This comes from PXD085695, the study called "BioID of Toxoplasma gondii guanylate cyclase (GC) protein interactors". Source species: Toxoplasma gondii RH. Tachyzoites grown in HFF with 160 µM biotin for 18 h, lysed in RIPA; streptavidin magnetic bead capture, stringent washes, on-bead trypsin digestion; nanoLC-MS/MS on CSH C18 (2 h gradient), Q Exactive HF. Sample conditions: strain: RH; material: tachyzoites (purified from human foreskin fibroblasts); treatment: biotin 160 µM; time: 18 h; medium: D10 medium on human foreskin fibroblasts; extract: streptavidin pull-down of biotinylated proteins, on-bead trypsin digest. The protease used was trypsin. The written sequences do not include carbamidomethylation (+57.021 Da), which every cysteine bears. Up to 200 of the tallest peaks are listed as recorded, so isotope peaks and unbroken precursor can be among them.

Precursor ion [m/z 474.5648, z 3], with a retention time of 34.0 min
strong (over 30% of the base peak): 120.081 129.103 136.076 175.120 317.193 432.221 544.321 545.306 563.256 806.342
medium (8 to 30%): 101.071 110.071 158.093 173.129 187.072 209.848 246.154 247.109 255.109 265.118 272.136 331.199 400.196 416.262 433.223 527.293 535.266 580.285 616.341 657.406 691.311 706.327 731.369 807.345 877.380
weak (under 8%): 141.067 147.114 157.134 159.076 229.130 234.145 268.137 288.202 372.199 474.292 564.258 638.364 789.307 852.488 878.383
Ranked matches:
- DRQYQDAIDAAR (0.99)
Modified residues: none
Matched intensity: 67%
Bonds covered: 10 of 11
Protein match: Clathrin heavy chain (BN1205_084360, B9PTE8)
Protein positions: 1569-1580
Protein's organism: Toxoplasma gondii
Order not fixed by the main ion series: D1-R2
Marked peaks: 175.120 = y1, 246.154 = y2, 317.193 = y3, 432.221 = y4, 545.306 = y5, 616.341 = y6, 731.369 = y7, 272.136 = b2, 400.196 = b3, 563.256 = b4, 691.311 = b5, 806.342 = b6, 877.380 = b7, 158.093 = y1-NH3, 229.130 = y2-NH3, 527.293 = y5-H2O, 255.109 = b2-NH3, 372.199 = a3, 535.266 = a4, 159.076 = int DA-CO, 187.072 = int DA, 101.071 = Imm-Q, 136.076 = Imm-Y, 433.223 = y4 M+1, 564.258 = b4 M+1, 807.345 = b6 M+1, 878.383 = b7 M+1